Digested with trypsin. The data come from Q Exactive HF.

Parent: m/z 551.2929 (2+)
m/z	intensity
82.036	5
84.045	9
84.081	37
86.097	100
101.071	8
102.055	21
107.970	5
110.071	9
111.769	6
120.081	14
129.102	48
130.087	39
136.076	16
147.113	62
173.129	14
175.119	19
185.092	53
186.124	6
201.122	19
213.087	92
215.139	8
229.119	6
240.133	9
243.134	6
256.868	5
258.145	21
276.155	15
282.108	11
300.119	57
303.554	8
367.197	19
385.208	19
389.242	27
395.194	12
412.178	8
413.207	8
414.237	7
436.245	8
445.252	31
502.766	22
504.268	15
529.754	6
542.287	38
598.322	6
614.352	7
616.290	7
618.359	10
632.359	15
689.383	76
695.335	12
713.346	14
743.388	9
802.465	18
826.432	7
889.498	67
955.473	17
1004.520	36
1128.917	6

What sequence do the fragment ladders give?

Precursor neutral mass is 1100.571 Da (m/z 551.2929, charge state 2+).

y-ion series, C-terminus onward, starting at 19.018 (water plus a proton):
y1 147.113: +128.095 = K
y2 276.155: +129.042 = E
y3 389.242: +113.087 = L/I
y4 504.268: +115.026 = D
y5 632.359: +128.091 = K
y6 689.383: +57.024 = G
y7 802.465: +113.082 = L/I
y8 889.498: +87.033 = S
y9 1004.520: +115.022 = D
Last y ion to MH+: 97.06 = P

Reading the b ions from the N-terminus, with a proton (1.007) as the start:
b2 213.087: +212.080 = a gap that could be D + P
b3 300.119: +87.032 = S
b4 413.207: +113.088 = L/I
b6 598.322: +185.115 = a gap that could be G + K
b7 713.346: +115.024 = D
b8 826.432: +113.086 = L/I
b9 955.473: +129.041 = E
Last b -> MH+ - H2O (whole peptide): 128.09 = K

Peptide matched to the spectrum: PDSIGKDIEK, computed mass 1100.571 Da. Caveat: nothing in these steps tells L from I.

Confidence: near certain, 99%
Interpreted peaks:
- 86.097: immonium L/I
- 213.087: b2+
- 689.383: y6+
- 889.498: y8+
- 147.113: y1+
- 300.119: b3+
- 185.092: a2+
- 129.102: y1-H2O+
- 130.087: y1-NH3+
- 542.287: parent-H2O++
- 84.081: immonium K-NH3
- 1004.520: y9+
- 445.252: y8++
- 389.242: y3+
- 502.766: y9++
- 102.055: immonium E
- 258.145: y2-H2O+
- 201.122: internal SI
- 385.208: a4+
- 802.465: y7+
- 955.473: b9+
- 276.155: y2+
- 632.359: y5+
- 504.268: y4+
- 713.346: b7+
- 173.129: internal SI-CO
- 395.194: b4-H2O+
- 695.335: b7-H2O+
- 282.108: b3-H2O+
- 84.045: immonium E-H2O
- 413.207: b4+
- 215.139: internal IE-CO
- 436.245: y8-H2O++
- 414.237: internal IGKD
- 826.432: b8+
- 614.352: y5-H2O+
- 598.322: b6+
- 186.124: internal GK
- 243.134: internal IE
- 229.119: internal DI